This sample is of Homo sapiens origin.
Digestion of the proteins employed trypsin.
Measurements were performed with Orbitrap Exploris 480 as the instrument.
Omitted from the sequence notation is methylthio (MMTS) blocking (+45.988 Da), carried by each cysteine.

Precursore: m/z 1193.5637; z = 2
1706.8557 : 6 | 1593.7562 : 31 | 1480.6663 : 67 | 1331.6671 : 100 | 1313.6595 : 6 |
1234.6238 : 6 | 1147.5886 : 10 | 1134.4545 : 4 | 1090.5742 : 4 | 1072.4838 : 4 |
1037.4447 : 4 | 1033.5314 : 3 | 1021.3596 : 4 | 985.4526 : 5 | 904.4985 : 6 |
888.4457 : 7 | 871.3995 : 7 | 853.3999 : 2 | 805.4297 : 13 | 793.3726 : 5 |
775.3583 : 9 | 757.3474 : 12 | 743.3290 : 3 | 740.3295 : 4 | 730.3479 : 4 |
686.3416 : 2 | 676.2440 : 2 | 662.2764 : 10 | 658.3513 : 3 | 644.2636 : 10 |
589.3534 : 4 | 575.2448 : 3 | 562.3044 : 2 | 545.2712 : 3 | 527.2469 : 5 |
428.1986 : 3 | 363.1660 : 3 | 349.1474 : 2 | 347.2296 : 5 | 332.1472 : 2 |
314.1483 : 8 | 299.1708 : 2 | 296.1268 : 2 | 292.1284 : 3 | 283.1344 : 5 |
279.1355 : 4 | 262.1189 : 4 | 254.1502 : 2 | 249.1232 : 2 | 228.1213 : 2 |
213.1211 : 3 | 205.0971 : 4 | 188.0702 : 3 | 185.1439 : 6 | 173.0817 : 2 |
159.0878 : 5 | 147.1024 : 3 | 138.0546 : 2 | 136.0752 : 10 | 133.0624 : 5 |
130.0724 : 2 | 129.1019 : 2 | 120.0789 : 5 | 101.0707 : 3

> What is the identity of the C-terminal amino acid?
It is lysine (K).

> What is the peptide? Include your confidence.
* ETTFNSLLCPSGGEVSEELSLK | 99%

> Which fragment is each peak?
ion	m/z
y3	347.2296
y5	589.3534
y7	805.4297
y8	904.4985
y9	1033.5314
y10	1090.5742
y11	1147.5886
y12	1234.6238
y13	1331.6671
y14	1480.6663
y15	1593.7562
y16	1706.8557
b3	332.1472
b7	793.3726
y1-18	129.1019
y13-18	1313.6595
b5-18	575.2448
b6-18	662.2764
b7-18	775.3583
b8-18	888.4457
b9-18	1037.4447
TF internal	249.1232
FN internal	262.1189
TFN internal	363.1660
PSGGEV internal	527.2469
immonium F	120.0789

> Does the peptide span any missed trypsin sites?
Missed sites: 0.